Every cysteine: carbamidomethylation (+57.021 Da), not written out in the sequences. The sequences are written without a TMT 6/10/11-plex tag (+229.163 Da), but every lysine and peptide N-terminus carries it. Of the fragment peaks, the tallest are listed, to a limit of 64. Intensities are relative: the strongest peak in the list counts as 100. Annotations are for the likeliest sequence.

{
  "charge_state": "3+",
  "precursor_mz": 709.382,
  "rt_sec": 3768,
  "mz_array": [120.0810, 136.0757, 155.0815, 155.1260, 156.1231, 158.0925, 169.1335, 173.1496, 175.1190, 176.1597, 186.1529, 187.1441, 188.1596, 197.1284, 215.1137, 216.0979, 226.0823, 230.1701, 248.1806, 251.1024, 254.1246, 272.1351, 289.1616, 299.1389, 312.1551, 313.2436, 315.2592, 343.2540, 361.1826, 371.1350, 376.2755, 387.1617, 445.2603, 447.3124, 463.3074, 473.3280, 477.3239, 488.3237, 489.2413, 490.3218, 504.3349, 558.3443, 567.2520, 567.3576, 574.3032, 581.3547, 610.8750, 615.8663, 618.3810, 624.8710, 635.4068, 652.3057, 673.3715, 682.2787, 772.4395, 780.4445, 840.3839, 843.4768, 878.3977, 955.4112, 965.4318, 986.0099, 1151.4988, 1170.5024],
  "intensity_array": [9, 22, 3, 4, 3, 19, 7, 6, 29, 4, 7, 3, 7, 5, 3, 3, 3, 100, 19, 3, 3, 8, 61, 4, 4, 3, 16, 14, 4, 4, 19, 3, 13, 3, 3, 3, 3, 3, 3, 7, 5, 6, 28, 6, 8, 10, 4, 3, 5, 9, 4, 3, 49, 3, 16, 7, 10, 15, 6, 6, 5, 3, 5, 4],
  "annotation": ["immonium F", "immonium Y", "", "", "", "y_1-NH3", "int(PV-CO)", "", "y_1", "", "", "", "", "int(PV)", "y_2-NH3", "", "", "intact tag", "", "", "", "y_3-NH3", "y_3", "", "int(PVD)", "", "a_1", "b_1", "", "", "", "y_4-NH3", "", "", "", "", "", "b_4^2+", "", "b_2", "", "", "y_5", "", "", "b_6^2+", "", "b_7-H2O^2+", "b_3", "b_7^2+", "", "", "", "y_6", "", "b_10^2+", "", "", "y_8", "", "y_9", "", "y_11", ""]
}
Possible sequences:
1. IFQKGESPVDYDGGR (99%)
PTMs: only the fixed ones
Formula: C89[13C]8H150N22[15N]2O29
Calculated mass: 2125.1210 Da
Taxon: Mus musculus
Residues whose order the peaks leave open: G5-E6, P8-V9, Y11-D12

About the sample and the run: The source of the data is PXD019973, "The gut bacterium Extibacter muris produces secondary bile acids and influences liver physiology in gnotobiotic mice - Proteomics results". The sample was taken from Mus musculus. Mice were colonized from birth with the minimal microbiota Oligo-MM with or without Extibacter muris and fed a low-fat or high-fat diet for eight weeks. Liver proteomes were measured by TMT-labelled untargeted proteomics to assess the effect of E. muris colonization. The sample: material: liver. The protein sample was treated with trypsin for digestion. The measurements were made on Q Exactive HF.